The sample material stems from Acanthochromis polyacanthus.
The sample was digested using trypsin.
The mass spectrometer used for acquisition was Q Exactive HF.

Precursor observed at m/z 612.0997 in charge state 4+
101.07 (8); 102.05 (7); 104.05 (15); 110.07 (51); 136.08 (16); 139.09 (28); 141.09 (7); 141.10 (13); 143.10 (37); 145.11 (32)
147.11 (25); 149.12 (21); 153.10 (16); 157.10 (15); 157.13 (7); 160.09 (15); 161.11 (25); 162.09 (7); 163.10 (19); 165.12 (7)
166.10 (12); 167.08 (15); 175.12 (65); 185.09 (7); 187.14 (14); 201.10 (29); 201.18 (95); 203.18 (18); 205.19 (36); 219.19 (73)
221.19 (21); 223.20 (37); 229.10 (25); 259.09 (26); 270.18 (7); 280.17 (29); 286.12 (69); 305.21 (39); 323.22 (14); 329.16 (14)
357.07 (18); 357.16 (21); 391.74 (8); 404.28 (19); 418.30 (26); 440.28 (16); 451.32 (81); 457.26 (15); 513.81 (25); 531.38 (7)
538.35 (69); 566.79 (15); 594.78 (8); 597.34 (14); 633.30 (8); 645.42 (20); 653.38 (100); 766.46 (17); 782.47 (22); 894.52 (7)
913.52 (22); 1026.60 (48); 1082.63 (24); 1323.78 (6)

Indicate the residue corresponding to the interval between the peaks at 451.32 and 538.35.
It works out to 87.03, which fits serine (S) (residue mass 87.03).

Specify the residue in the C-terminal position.
Lysine, symbol K.

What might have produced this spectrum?
  [iTRAQ8plex]-LLNHMLPSLPMGAIDSK[iTRAQ8plex] 99%

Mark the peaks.
y3 653.38 | y1 451.32 | y2 538.35 | internal PMG 286.12 | imm. H 110.07 | b6 1026.60 | tag ion 305.21 | b1 418.30 | b6^2+ 513.81 | b5 913.52 | b4 782.47 | internal PMGA 357.16 | b3 645.42 | y4 766.46 | imm. M 104.05 | b5^2+ 457.26 | b4^2+ 391.74 | y6 894.52 | b2 531.38 | b9 1323.78